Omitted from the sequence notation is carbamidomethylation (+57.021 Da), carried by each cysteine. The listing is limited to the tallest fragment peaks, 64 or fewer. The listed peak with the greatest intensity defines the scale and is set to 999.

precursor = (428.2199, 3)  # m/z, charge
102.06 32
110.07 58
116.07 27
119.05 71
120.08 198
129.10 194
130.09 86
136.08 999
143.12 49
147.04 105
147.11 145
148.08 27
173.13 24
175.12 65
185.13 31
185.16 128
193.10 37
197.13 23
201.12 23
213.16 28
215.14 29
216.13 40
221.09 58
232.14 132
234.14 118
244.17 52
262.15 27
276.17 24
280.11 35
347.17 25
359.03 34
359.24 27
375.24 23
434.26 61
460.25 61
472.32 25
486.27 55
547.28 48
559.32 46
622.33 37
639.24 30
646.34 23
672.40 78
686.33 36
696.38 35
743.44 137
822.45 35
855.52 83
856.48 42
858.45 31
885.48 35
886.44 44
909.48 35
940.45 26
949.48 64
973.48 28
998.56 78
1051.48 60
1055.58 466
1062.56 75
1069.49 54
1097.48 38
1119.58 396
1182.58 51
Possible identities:
1) YGLM[Oxidation]RPDSLSK, 99%
Modifications: oxidation on M4; Chemical formula: C55H91N15O18S; Share of listed intensity explained: 54%; Cleavages seen: 7 of 10; Precursor neutral mass: 1281.638 Da; Order taken from the database: M4-R5, P6-D7, S8-L9
Matched peaks: Imm-Y at 136.08 | y10-64 at 1055.58 | y10 at 1119.58 | y1-18 at 129.10 | y1 at 147.11 | y2 at 234.14 | y1-17 at 130.09 | y9-64 at 998.56 | y9 at 1062.56 | y8 at 949.48 | y4 at 434.26 | b2 at 221.09 | y2-18 at 216.13 | a2 at 193.10 | y8-64 at 885.48 | y6 at 646.34

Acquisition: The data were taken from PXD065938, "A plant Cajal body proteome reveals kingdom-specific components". Biological source: Nicotiana benthamiana. Sample conditions: material: leaf; extract: streptavidin-enriched biotinylated proteins; treatment: biotin labelling; method: Q Exactive HF, top7; pooled peak list. Protease used: trypsin. Fragment m/z values are singly charged equivalents where a charge could be assigned, and as recorded otherwise.